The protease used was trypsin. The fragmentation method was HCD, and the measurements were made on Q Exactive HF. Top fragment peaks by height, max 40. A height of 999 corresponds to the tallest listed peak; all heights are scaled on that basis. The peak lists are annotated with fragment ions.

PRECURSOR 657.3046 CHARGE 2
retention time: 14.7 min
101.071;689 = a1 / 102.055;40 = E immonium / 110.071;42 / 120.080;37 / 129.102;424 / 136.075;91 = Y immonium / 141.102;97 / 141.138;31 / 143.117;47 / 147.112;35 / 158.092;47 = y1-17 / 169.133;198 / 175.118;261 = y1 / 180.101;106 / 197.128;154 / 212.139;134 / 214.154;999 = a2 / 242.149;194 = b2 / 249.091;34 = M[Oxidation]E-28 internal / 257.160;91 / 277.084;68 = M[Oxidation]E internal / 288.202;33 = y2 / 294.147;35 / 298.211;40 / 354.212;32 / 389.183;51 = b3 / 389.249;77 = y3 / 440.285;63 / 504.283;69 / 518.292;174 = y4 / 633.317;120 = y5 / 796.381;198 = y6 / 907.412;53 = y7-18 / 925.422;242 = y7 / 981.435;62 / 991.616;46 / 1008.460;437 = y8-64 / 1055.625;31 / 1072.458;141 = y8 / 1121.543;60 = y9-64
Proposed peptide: [Carbamidomethyl]-ALM[Oxidation]EYDETLR
Probability correct: 0.70